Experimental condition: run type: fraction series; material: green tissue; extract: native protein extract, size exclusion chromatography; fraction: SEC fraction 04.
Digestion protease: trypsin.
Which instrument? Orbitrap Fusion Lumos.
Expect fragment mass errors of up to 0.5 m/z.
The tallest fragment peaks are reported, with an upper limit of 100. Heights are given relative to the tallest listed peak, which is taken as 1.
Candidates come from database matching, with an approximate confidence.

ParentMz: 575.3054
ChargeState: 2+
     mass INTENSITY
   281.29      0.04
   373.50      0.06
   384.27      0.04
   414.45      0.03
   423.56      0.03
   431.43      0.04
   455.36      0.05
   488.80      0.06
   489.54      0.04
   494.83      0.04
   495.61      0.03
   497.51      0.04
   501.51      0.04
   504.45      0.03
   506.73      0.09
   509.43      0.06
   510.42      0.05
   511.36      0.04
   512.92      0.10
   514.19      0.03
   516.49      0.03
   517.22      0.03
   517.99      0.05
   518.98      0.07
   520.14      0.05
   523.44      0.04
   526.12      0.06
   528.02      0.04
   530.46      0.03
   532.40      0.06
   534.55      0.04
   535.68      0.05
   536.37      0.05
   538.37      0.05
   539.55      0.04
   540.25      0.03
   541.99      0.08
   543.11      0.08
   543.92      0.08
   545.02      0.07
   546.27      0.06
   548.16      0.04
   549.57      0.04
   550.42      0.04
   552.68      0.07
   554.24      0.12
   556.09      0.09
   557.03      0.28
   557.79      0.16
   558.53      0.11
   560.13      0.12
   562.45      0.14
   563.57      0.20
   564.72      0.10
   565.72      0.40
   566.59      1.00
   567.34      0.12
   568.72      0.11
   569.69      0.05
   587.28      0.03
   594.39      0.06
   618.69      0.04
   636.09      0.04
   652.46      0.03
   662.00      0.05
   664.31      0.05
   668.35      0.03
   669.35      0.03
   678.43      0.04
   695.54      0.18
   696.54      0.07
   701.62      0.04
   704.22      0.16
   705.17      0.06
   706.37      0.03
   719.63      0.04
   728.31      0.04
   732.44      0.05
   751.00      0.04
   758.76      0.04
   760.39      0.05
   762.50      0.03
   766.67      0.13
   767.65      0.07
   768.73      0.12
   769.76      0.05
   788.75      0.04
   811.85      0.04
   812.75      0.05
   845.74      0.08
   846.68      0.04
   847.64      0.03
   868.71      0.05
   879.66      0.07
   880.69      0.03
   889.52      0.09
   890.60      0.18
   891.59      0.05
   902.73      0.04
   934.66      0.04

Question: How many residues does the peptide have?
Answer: Residues: 10.

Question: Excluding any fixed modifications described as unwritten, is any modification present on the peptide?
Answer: None to report.

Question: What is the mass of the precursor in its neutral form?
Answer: 1148.596 Da, which is the difference m/z − 1.00728 multiplied by 2.

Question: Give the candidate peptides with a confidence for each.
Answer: AAQIATYQQR
Assignment confidence: high
Runners-up: nothing close

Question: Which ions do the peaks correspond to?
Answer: [(431.43, "y3"), (455.36, "b5"), (566.59, "p-H2O++"), (594.39, "y4"), (695.54, "y5"), (696.54, "y5 iso1"), (719.63, "b7"), (766.67, "y6"), (767.65, "y6 iso1"), (879.66, "y7"), (880.69, "y7 iso1")]

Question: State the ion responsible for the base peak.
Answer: m/z 566.59, ion p-H2O++, the whole peptide after loss of water.

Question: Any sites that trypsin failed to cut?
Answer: Zero missed sites.

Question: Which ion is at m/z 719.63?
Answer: At m/z 719.63 the ion is b7, which denotes the first 7 residues (AAQIATY), charge 1+.

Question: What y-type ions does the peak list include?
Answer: y3, y4, y5, y6 and y7.